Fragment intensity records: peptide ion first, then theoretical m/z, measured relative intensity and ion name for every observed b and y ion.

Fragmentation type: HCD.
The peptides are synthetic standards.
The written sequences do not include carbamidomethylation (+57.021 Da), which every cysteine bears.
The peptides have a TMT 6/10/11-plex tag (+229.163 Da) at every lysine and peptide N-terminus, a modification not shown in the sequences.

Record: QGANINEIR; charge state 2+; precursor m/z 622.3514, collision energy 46
175.119 ... 91 y1
288.203 ... 78 y2
358.229 ... 31 b1
415.250 ... 30 b2
417.246 ... 5 y3
486.287 ... 36 b3
531.289 ... 7 y4
600.330 ... 100 b4
644.373 ... 5 y5
713.414 ... 17 b5
758.416 ... 3 y6
827.457 ... 17 b6
829.453 ... 2 y7
886.474 ... 11 y8
956.500 ... 4 b7

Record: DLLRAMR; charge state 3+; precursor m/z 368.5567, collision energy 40
175.119 ... 48 y1
267.152 ... 3 y4++
306.159 ... 12 y2
323.694 ... 6 y5++
345.197 ... 100 b1
364.237 ... 14 b4++
377.197 ... 32 y3
380.237 ... 29 y6++
399.755 ... 2 b5++
458.281 ... 39 b2
571.365 ... 9 b3

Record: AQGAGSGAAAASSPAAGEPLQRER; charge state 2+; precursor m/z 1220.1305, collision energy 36
175.119 ... 45 y1
301.207 ... 38 b1
304.162 ... 13 y2
429.266 ... 28 b2
486.287 ... 26 b3
557.324 ... 29 b4
614.346 ... 27 b5
701.378 ... 26 b6
758.399 ... 20 b7
798.458 ... 100 y6
829.437 ... 36 b8
900.474 ... 52 b9
913.461 ... 7 y19++
941.972 ... 10 y20++
971.511 ... 39 b10
984.522 ... 8 y8
1006.001 ... 22 y22++
1042.548 ... 40 b11
1068.553 ... 11 b22++
1070.031 ... 15 y23++
1129.580 ... 24 b12
1133.075 ... 42 b23++
1216.612 ... 38 b13
1223.649 ... 28 y11
1310.681 ... 10 y12
1384.702 ... 10 b15
1641.803 ... 32 b18

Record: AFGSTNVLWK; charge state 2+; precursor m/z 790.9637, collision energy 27
301.207 ... 85 b1
376.276 ... 100 y1
448.276 ... 44 b2
505.297 ... 16 b3
562.355 ... 84 y2
592.329 ... 14 b4
640.864 ... 3 y9++
675.439 ... 50 y3
693.377 ... 13 b5
774.508 ... 12 y4
807.420 ... 27 b6
888.550 ... 11 y5
906.488 ... 33 b7
989.598 ... 8 y6
1019.572 ... 32 b8
1076.630 ... 5 y7
1133.652 ... 15 y8
1205.652 ... 11 b9
1280.720 ... 15 y9

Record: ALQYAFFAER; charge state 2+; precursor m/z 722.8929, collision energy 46
175.119 ... 85 y1
301.207 ... 77 b1
304.162 ... 7 y2
375.199 ... 9 y3
414.291 ... 53 b2
522.267 ... 7 y4
542.350 ... 100 b3
669.336 ... 7 y5
705.413 ... 60 b4
740.373 ... 8 y6
776.450 ... 52 b5
903.436 ... 7 y7
923.519 ... 12 b6
1031.495 ... 5 y8
1144.579 ... 4 y9

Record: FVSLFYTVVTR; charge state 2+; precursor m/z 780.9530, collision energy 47
175.119 ... 97 y1
276.167 ... 20 y2
288.179 ... 2 y5++
375.235 ... 14 y3
377.239 ... 100 b1
474.303 ... 11 y4
476.307 ... 49 b2
563.339 ... 90 b3
575.351 ... 6 y5
676.423 ... 84 b4
738.414 ... 6 y6
823.492 ... 60 b5
885.483 ... 7 y7
986.555 ... 10 b6
998.567 ... 4 y8
1085.599 ... 6 y9
1087.603 ... 5 b7
1184.667 ... 4 y10

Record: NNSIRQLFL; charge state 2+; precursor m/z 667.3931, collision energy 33
132.102 ... 3 y1
279.170 ... 32 y2
344.213 ... 18 b1
392.254 ... 1 y3
407.740 ... 48 b5++
458.256 ... 14 b2
471.770 ... 26 b6++
520.313 ... 6 y4
528.312 ... 58 b7++
545.288 ... 21 b3
601.846 ... 100 b8++
658.372 ... 62 b4
676.414 ... 9 y5
789.498 ... 6 y6
814.473 ... 7 b5
876.530 ... 9 y7
990.573 ... 12 y8
1055.616 ... 4 b7

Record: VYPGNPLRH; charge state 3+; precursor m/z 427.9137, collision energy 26
156.077 ... 74 y1
261.661 ... 40 y4++
312.178 ... 5 y2
318.682 ... 4 y5++
329.239 ... 20 b1
395.720 ... 3 y7++
425.262 ... 14 y3
492.302 ... 100 b2
522.315 ... 84 y4
589.355 ... 2 b3
636.358 ... 14 y5
646.376 ... 64 b4
693.379 ... 12 y6
760.419 ... 28 b5
790.432 ... 2 y7

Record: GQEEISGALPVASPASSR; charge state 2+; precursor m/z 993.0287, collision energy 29
175.119 ... 13 y1
262.151 ... 4 y2
287.192 ... 9 b1
349.183 ... 4 y3
415.250 ... 17 b2
420.220 ... 2 y4
517.273 ... 28 y5
544.293 ... 26 b3
604.305 ... 17 y6
673.335 ... 54 b4
675.342 ... 15 y7
774.410 ... 4 y8
786.419 ... 35 b5
871.463 ... 86 y9
873.452 ... 20 b6
930.473 ... 18 b7
1001.510 ... 59 b8
1055.584 ... 9 y11
1112.606 ... 28 y12
1114.594 ... 100 b9
1199.638 ... 56 y13
1211.647 ... 2 b10
1310.715 ... 18 b11
1312.722 ... 33 y14
1381.752 ... 17 b12
1441.765 ... 24 y15
1468.785 ... 14 b13
1570.807 ... 14 y16
1636.874 ... 3 b15
1698.866 ... 6 y17
1810.938 ... 6 b17

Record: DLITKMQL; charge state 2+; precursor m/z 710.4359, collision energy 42
345.197 ... 100 b1
458.281 ... 85 b2
515.339 ... 35 b5++
571.365 ... 55 b3
580.859 ... 15 b6++
644.889 ... 10 b7++
672.413 ... 27 b4
748.459 ... 20 y4
849.507 ... 29 y5
962.591 ... 10 y6
1075.675 ... 13 y7

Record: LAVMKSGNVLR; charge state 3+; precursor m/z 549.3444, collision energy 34
175.119 ... 100 y1
343.254 ... 21 b1
414.291 ... 8 b2
501.333 ... 12 b5++
513.360 ... 8 b3
567.337 ... 4 y8++
573.359 ... 4 b7++
616.871 ... 4 y9++
630.381 ... 25 b8++
652.390 ... 12 y10++
679.915 ... 17 b9++
736.457 ... 12 b10++